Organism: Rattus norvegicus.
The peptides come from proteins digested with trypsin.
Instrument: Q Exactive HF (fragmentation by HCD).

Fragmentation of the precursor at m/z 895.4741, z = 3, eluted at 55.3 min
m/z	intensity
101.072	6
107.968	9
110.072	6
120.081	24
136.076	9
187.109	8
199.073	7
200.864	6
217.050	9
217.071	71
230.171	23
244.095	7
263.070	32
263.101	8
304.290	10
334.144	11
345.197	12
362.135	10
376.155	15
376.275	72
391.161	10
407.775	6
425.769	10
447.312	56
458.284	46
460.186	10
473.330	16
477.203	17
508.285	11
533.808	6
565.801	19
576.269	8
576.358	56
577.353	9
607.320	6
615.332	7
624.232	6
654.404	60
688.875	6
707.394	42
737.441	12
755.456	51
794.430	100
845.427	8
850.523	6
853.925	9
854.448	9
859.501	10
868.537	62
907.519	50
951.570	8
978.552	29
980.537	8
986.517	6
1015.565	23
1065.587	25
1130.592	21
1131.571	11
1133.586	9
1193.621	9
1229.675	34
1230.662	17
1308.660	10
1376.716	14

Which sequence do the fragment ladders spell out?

Converting the precursor at m/z 895.4741 (3+) to neutral mass gives 2683.400 Da.

y ladder, starting at 19.018 for water plus a proton, read from the C-terminus:
y1 376.275: +357.257 = K(+229.16)
y2 447.312: +71.037 = A
y3 576.358: +129.046 = E
y4 707.394: +131.036 = M
y5 794.430: +87.036 = S
y6 907.519: +113.089 = L/I
y7 978.552: +71.033 = A
y8 1065.587: +87.035 = S
y10 1308.660: +243.073 = tentatively D + Q, or E + N, order unknown
End of the y ladder to MH+: 1375.75 = a stretch of undetermined residues

Reading from the N-terminal end, the b series starts at a proton (1.007):
b1 345.197: +344.190 = D with the terminal +229.16
b2 458.284: +113.087 = L/I
b4 654.404: +196.120 = tentatively P + V, order unknown
b5 755.456: +101.052 = T
b6 868.537: +113.081 = L/I
b7 1015.565: +147.028 = M(+15.99)
b8 1130.592: +115.027 = D
b9 1229.675: +99.083 = V

Joining the ladders at b 1229.675 and y 1308.660: 147.08 = F

Partial sequence: [TMT6plex]-DL{196.120}TLM[Oxidation]DVF{243.073}SALSMEAK[TMT6plex]. Mass does not tell L from I, so L stands for either.

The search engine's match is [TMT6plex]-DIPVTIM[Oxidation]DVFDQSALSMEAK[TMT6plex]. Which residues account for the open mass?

- PV: calculated 196.121, observed 196.120
- DQ: calculated 243.086, observed 243.073
The whole peptide comes to 2683.385 Da, against 2683.400 measured.

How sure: 0.99
What each peak is: [(101.072, "Imm-Q"), (120.081, "Imm-F"), (230.171, "intact tag"), (244.095, "int DQ"), (263.070, "int M[Oxidation]D"), (263.101, "int FD"), (345.197, "b1"), (376.155, "int IM[Oxidation]D"), (376.275, "y1"), (391.161, "int FDQ"), (447.312, "y2"), (458.284, "b2"), (477.203, "int TIM[Oxidation]D"), (576.358, "y3"), (654.404, "b4"), (707.394, "y4"), (737.441, "b5-H2O"), (755.456, "b5"), (794.430, "y5"), (850.523, "b6-H2O"), (868.537, "b6"), (907.519, "y6"), (951.570, "b7-CH4SO"), (978.552, "y7"), (1015.565, "b7"), (1065.587, "y8"), (1130.592, "b8"), (1193.621, "y9"), (1229.675, "b9"), (1308.660, "y10"), (1376.716, "b10")]